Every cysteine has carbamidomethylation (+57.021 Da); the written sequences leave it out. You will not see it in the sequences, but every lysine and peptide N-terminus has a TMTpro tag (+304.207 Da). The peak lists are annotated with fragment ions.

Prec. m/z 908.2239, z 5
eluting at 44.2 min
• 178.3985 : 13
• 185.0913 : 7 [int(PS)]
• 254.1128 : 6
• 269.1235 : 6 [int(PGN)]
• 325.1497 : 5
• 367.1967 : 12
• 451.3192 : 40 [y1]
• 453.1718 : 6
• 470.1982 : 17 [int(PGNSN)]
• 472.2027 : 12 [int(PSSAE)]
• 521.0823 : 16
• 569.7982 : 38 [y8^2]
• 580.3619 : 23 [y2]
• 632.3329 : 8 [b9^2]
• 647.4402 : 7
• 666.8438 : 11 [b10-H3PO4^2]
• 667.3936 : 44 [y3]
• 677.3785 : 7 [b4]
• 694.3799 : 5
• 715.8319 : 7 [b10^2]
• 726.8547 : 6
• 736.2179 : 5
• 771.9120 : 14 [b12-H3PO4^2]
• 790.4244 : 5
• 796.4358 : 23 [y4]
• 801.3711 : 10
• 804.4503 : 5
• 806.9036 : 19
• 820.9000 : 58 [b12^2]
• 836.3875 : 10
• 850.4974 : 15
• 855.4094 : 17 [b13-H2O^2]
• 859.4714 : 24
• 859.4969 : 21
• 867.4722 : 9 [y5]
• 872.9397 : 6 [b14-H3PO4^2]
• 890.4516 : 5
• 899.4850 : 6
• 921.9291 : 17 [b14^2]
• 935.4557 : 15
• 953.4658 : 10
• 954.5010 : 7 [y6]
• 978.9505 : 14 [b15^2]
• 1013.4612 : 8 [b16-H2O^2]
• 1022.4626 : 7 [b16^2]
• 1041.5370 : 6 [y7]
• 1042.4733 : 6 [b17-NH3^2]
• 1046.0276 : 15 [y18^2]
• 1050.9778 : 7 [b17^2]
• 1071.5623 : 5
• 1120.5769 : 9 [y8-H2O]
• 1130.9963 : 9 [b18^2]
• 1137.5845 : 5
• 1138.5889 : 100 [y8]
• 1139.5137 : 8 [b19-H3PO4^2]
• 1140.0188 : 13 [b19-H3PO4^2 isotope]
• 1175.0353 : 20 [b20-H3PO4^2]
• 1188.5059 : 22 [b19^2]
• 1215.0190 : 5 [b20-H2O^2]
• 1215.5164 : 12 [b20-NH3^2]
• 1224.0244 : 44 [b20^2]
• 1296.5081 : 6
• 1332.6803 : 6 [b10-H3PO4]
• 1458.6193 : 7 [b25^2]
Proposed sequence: AETASQSQRS(+79.97)PISDNSGCDAPGNSNPSLSVPSSAESEK
Estimated probability: 0.60
Also possible: AETAS(+79.97)QSQRSPISDNSGCDAPGNSNPSLSVPSSAESEK (0.30); AETASQS(+79.97)QRSPISDNSGCDAPGNSNPSLSVPSSAESEK (0.05)
Localization is not certain.
Organism: Homo sapiens | Measured neutral mass: 4536.083 Da

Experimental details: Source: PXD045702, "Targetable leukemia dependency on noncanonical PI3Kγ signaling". Sample origin: Homo sapiens. Experimental condition: extract: phosphopeptide enrichment (Fe-NTA). The proteins had been digested by trypsin. MS/MS on Orbitrap Fusion Lumos, fragmentation by HCD.